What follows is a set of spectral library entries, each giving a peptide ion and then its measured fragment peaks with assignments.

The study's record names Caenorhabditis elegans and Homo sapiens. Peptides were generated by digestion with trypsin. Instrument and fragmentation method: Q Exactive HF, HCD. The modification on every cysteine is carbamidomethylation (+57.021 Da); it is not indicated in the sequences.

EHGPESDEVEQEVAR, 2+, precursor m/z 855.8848
127.087 (89)
129.102 (211)
136.062 (171)
136.076 (103)
147.113 (365)
152.057 (106)
166.061 (114)
170.182 (73)
175.119 (181) <y1>
210.049 (181)
210.070 (86)
215.139 (86)
216.097 (77)
221.103 (287)
226.117 (84)
232.109 (119)
239.113 (75) <a2>
246.182 (163)
249.098 (704) <b2-H2O>
250.081 (139)
267.109 (971) <b2>
272.176 (90)
284.124 (73) <internal GPE>
285.166 (121)
302.714 (87)
306.118 (156) <b3-H2O>
310.176 (229)
312.050 (96)
324.130 (383) <b3>
331.144 (163)
345.222 (128) <y3>
358.154 (88)
372.683 (75)
375.169 (173)
376.174 (213)
381.215 (156)
382.215 (205)
383.225 (118)
395.060 (83)
418.644 (73)
433.188 (103)
446.562 (87)
468.598 (94)
480.283 (97)
528.267 (91)
602.321 (131) <y5>
619.254 (87) <b11^2+>
641.317 (187)
709.317 (131)
731.367 (213) <y6>
733.318 (267) <b13^2+>
791.369 (317) <y14^2+>
796.353 (117)
799.878 (85)
830.428 (158) <y7>
837.863 (201)
838.367 (385)
846.879 (375) <precursor-H2O^2+>
959.466 (222) <y8>
1074.495 (157) <y9>
1161.536 (289) <y10>
1387.643 (501) <y12>
1444.322 (95)
1444.655 (999) <y13>
1465.621 (132) <b13>
ID confidence: 99%

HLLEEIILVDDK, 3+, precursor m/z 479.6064
101.072 (159)
102.055 (357) <imm. E>
110.072 (694) <imm. H>
113.072 (78)
120.081 (999)
127.087 (72)
129.066 (86)
129.103 (786) <y1-H2O>
130.050 (86)
130.066 (84)
130.087 (482) <y1-NH3>
136.076 (468)
141.103 (283)
143.118 (260)
147.113 (863) <y1>
157.060 (79)
158.092 (75)
159.077 (101)
159.092 (125)
159.114 (72)
167.155 (78)
169.097 (474)
169.134 (116)
171.113 (149)
171.150 (155)
173.129 (118)
175.119 (372)
183.113 (139)
183.150 (131)
185.165 (218)
187.108 (147)
187.144 (122)
195.150 (73)
197.129 (177)
199.108 (108)
199.145 (179)
199.180 (340)
200.141 (81)
201.124 (605)
213.161 (142)
215.103 (73)
215.139 (102)
217.137 (109)
219.150 (163)
221.104 (77)
223.157 (243) <a2>
226.119 (101)
226.156 (142)
227.176 (331)
229.118 (78)
230.081 (83)
233.165 (86)
235.108 (76)
243.096 (100)
243.136 (84)
244.134 (82)
244.165 (962)
247.145 (132) <b4^2+>
249.098 (223)
251.150 (636) <b2>
260.197 (128)
261.158 (75)
262.139 (726) <y2>
289.215 (122)
294.182 (72)
302.724 (74)
322.188 (88)
332.164 (173)
343.232 (82)
346.220 (314) <b3-H2O>
364.237 (137) <b3>
369.245 (74)
377.168 (477) <y3>
387.253 (78)
405.265 (151)
419.195 (77)
435.272 (182)
462.288 (189)
476.235 (506) <y4>
490.311 (93)
493.278 (270) <b4>
504.261 (104)
534.223 (157)
550.302 (85)
589.316 (513) <y5>
590.330 (160)
594.331 (78)
604.316 (74) <b5-H2O>
605.309 (143)
606.304 (78)
621.334 (80)
622.320 (656) <b5>
633.298 (315)
649.246 (586)
690.353 (208)
702.408 (225) <y6>
707.416 (113)
735.403 (315) <b6>
736.417 (98)
737.468 (84)
ID confidence: 99%

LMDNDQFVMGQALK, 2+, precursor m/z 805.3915
115.087 (52)
120.081 (316) <imm. F>
128.072 (53)
129.066 (58)
129.102 (330) <y1-H2O>
130.086 (252) <y1-NH3>
136.063 (47)
136.076 (320)
141.065 (49)
141.103 (175)
143.118 (97)
147.113 (412) <y1>
155.081 (74)
157.134 (69) <internal AL-CO>
158.093 (63) <internal GQ-CO>
159.077 (54)
159.091 (57)
169.098 (432)
169.117 (49)
169.134 (999)
171.076 (56)
171.113 (83)
173.092 (58)
173.129 (65)
175.087 (63)
175.120 (219)
183.112 (124)
183.149 (74)
185.055 (48)
185.092 (76)
185.129 (47) <internal AL>
185.165 (49)
186.089 (116) <internal GQ>
186.124 (48)
187.071 (57)
187.108 (82)
187.144 (73)
197.129 (67)
199.108 (68)
200.140 (54)
201.124 (240)
202.082 (49) <internal DN-CO>
211.144 (52)
212.103 (53)
213.087 (88)
213.160 (49)
215.139 (91)
217.082 (55)
217.137 (849) <a2>
219.080 (47) <internal MD-CO>
226.119 (60)
228.134 (107)
229.118 (68)
230.077 (129) <internal DN>
242.151 (46)
244.093 (90) <internal DQ>
244.166 (75)
245.131 (216) <b2>
247.075 (83) <internal MD>
257.124 (149) <internal GQA>
260.197 (183) <y2>
282.182 (183)
286.140 (76)
317.129 (119) <internal MGQ>
325.186 (48)
328.078 (58)
331.234 (248) <y3>
345.102 (119) <internal DND>
358.136 (68) <internal NDQ>
360.159 (148) <b3>
361.118 (65) <internal MDN>
362.132 (46)
369.181 (50)
370.208 (49) <internal GQAL>
373.204 (68)
388.163 (114) <internal MGQA>
391.162 (55) <internal DQF>
442.268 (51) <y4-NH3>
456.135 (59)
459.292 (68) <y4>
473.163 (48) <internal DNDQ>
476.145 (65) <internal MDND>
501.249 (66)
506.272 (89)
516.315 (440) <y5>
572.204 (65) <b5-NH3>
589.230 (80) <b5>
603.205 (69)
620.232 (79)
634.298 (64)
647.356 (554) <y6>
702.277 (51)
746.426 (441) <y7>
893.493 (336) <y8>
1004.522 (109) <y9-NH3>
1021.540 (91) <y9>
1136.587 (123) <y10>
1250.604 (77)
1348.613 (56) <y12-NH3>
1365.645 (250) <y12>
ID confidence: 99%

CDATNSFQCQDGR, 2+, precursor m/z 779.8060
110.072 (244)
116.071 (52)
120.080 (90) <imm. F>
128.071 (72)
128.081 (66)
129.103 (461)
130.086 (130)
133.042 (86) <a1>
136.075 (51)
141.102 (69)
143.081 (57)
147.113 (339)
158.093 (55) <y1-NH3>
159.100 (50)
169.096 (125)
171.112 (42)
173.092 (63)
175.119 (210) <y1>
181.061 (51)
185.056 (75)
186.123 (121)
187.108 (156)
197.128 (45)
201.122 (138)
204.135 (762)
210.062 (53)
215.103 (387)
216.103 (97)
216.133 (65)
217.082 (72)
217.133 (55)
218.113 (45)
227.100 (42)
228.134 (43)
229.118 (118)
230.059 (52)
230.118 (60)
232.142 (161) <y2>
242.150 (136)
244.092 (49)
244.166 (218)
245.076 (81)
245.130 (61)
258.144 (72)
260.196 (68)
275.171 (45)
276.065 (239) <b2>
285.132 (56)
302.149 (69)
320.161 (62)
328.190 (153)
329.185 (86)
332.107 (100)
339.167 (50)
341.221 (43)
344.147 (89)
347.102 (168) <b3>
351.206 (67)
370.122 (49)
429.159 (87)
430.136 (48) <b4-H2O>
430.246 (75)
448.256 (999)
475.215 (49)
478.232 (42)
492.230 (50)
520.221 (57)
531.265 (72)
532.264 (94)
534.268 (45)
545.268 (63)
547.272 (64)
563.280 (109)
587.318 (43)
588.323 (71)
593.345 (56)
601.333 (44)
615.261 (44)
635.251 (113) <y5>
669.367 (68)
672.342 (46)
690.306 (54)
699.335 (50)
708.318 (50)
715.368 (72)
716.355 (46)
717.358 (60)
727.362 (73)
743.346 (99)
745.370 (58)
746.277 (49) <y6-NH3>
761.368 (304)
762.351 (96)
763.313 (109) <y6>
910.377 (99) <y7>
997.410 (138) <y8>
1111.459 (159) <y9>
1112.448 (50)
1212.492 (121) <y10>
1283.538 (62) <y11>
ID confidence: 99%